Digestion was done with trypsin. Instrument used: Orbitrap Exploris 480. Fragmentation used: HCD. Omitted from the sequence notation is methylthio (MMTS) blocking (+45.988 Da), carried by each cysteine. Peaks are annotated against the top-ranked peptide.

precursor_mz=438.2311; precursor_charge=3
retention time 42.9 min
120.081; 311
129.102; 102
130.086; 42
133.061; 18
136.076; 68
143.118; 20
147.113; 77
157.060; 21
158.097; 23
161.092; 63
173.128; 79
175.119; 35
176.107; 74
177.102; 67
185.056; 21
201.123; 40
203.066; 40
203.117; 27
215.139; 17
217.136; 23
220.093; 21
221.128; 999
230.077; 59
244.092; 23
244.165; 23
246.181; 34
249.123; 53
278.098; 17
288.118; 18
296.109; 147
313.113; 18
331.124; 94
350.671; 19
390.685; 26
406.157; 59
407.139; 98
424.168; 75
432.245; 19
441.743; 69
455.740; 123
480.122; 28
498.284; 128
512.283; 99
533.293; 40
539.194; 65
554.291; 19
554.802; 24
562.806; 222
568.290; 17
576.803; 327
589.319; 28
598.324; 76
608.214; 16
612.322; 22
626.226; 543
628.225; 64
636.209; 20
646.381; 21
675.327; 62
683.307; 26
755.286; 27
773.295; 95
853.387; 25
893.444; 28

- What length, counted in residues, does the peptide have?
  It has 11 residues.

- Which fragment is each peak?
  {"y2+": 161.092, "b5++": 350.671, "b7++": 455.740, "b8++": 512.283, "b9++": 576.803, "b10++": 612.322, "b5-NH3+": 683.307, "b6-NH3++": 390.685, "b7-NH3+": 893.444, "b9-NH3++": 568.290}

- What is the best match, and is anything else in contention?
  REEERPLIEAA
ID confidence: 0.98

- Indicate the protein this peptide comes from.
  Eukaryotic translation initiation factor 3 subunit A (Mp_4g02610, A0AAF6B5K3), residues 699 to 709 (not unique: other genes encoding it, 1).

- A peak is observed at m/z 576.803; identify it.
  You are looking at b9++ at m/z 576.803, which corresponds to the first 9 residues (REEERPLIE), charge 2+.